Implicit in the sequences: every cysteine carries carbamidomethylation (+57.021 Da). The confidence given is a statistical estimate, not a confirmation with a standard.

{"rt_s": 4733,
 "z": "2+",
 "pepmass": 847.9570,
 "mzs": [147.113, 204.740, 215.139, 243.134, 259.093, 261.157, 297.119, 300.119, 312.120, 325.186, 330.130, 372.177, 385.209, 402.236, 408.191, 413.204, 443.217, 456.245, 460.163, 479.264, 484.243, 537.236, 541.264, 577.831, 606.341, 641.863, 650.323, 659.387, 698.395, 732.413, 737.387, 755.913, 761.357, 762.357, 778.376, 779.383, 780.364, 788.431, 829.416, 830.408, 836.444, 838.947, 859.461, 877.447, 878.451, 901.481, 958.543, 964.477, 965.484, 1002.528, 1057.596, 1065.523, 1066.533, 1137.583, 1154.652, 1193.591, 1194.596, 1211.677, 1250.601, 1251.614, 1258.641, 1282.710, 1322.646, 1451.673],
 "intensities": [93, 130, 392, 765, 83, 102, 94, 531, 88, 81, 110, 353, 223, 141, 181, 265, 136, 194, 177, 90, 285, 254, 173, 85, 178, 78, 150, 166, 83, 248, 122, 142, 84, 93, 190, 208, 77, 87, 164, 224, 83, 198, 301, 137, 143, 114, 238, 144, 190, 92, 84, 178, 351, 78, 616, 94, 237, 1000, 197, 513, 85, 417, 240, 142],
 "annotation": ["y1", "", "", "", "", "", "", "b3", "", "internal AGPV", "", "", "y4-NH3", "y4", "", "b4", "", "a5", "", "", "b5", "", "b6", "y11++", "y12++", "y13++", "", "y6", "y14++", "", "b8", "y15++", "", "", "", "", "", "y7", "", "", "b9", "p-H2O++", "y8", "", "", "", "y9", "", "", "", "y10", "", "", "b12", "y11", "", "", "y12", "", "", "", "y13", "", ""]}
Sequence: PSDLAGPVVAETRPGTK (confident, 99%)
PTMs: none; Calculated monoisotopic mass: 1693.8999 Da; Precursor mass error: -0.3 ppm; Share of listed intensity explained: 45%; Cleavages seen: 13 of 16; Protein match: Myomesin-1 (MYOM1, P52179); Position in protein: 1126-1142; Precursor neutral mass: 1693.899 Da

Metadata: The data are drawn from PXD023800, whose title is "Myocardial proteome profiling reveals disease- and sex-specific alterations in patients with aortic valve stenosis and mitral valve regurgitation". The biological source of the sample is Homo sapiens. Experimental condition: run type: pooled QC; method: Q Exactive HF-X, label-free data-dependent acquisition, unfractionated. Protease used: trypsin. Which fragmentation method? HCD.